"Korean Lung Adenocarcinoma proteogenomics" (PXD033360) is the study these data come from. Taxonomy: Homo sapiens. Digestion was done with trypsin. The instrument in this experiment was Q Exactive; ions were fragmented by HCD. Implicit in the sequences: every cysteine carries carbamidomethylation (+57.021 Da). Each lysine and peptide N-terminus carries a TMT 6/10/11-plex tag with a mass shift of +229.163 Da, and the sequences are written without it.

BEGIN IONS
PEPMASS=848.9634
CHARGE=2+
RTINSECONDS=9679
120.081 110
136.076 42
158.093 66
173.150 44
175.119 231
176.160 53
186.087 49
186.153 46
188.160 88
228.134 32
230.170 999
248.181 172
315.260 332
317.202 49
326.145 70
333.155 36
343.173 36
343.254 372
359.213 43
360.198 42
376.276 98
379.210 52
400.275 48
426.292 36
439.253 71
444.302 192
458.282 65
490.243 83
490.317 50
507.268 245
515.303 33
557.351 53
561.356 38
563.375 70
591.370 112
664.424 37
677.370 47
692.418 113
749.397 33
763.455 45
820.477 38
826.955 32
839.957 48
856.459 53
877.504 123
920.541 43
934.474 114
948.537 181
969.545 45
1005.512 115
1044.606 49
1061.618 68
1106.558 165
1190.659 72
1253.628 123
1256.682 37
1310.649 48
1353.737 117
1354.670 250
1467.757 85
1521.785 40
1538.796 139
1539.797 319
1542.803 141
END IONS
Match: LTFTAGGAIEFGQR (prob. 0.99)
Precursor mass error: -1.5 ppm | Share of listed intensity explained: 67% | Cleavages seen: 12 of 13 | Source protein: WW domain-binding protein 2 (WBP2, Q969T9) | Species: Homo sapiens | Stretches of unproven order: G12-Q13
Peaks accounted for: imm(F) at 120.081; y1-NH3 at 158.093; y1 at 175.119; GQ internal at 186.087; tag ion at 230.170; a1 at 315.260; FGQ internal at 333.155; y3-NH3 at 343.173; b1 at 343.254; y3 at 360.198; b2-H2O at 426.292; b2 at 444.302; y4-NH3 at 490.243; y4 at 507.268; a3 at 563.375; b3 at 591.370; a4 at 664.424; b4 at 692.418; y6 at 749.397; b5 at 763.455; b6 at 820.477; precursor-H2O²⁺ at 839.957; b7 at 877.504; a8 at 920.541; y9 at 934.474; b8 at 948.537; y10 at 1005.512; b9 at 1061.618; y11 at 1106.558; b10 at 1190.659; y12 at 1253.628; y13 at 1354.670